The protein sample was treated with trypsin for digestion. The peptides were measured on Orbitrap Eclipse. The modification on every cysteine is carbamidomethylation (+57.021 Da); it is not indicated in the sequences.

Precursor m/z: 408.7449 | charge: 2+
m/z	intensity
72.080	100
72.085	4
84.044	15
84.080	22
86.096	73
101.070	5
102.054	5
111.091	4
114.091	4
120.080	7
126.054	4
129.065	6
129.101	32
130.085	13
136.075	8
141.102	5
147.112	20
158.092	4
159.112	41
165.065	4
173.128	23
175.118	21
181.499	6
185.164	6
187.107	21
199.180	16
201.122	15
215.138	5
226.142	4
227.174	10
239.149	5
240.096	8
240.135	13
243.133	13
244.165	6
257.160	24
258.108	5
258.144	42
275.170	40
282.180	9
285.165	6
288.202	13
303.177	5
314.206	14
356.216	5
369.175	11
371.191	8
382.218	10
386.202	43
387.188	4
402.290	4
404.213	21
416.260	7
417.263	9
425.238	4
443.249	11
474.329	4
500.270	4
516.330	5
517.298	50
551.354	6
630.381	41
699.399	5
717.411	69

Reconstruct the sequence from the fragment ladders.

The neutral mass is 815.475 Da for the 2+ precursor at m/z 408.7449.

y series read C-terminus first; origin at water plus a proton (19.018):
y1 147.112: +128.094 = K
y2 275.170: +128.058 = Q
y3 404.213: +129.043 = E
y4 517.298: +113.085 = L/I
y5 630.381: +113.083 = L/I
y6 717.411: +87.030 = S
Remainder from the last y ion to MH+: 99.07 = V

Peptide match VSLLEQK; calc. mass 815.475 Da. The masses do not tell L from I, so that choice is not read from the ladders.

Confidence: 0.99
Ions assigned: 147.112 y1, 275.170 y2, 404.213 y3, 517.298 y4, 630.381 y5, 717.411 y6, 187.107 b2, 129.101 y1-H2O, 130.085 y1-NH3, 257.160 y2-H2O, 258.144 y2-NH3, 386.202 y3-H2O, 387.188 y3-NH3, 500.270 y4-NH3, 699.399 y6-H2O, 282.180 b3-H2O, 159.112 a2, 173.128 internal-SL-CO, 199.180 internal-LL-CO, 201.122 internal-SL, 215.138 internal-LE-CO, 227.174 internal-LL, 240.096 internal-EQ-H2O, 243.133 internal-LE, 258.108 internal-EQ, 314.206 internal-SLL, 356.216 internal-LLE, 371.191 internal-LEQ, 443.249 internal-SLLE, 72.080 V immonium, 84.044 E-H2O immonium, 84.080 K-NH3 immonium, 86.096 L/I immonium, 101.070 Q immonium, 102.054 E immonium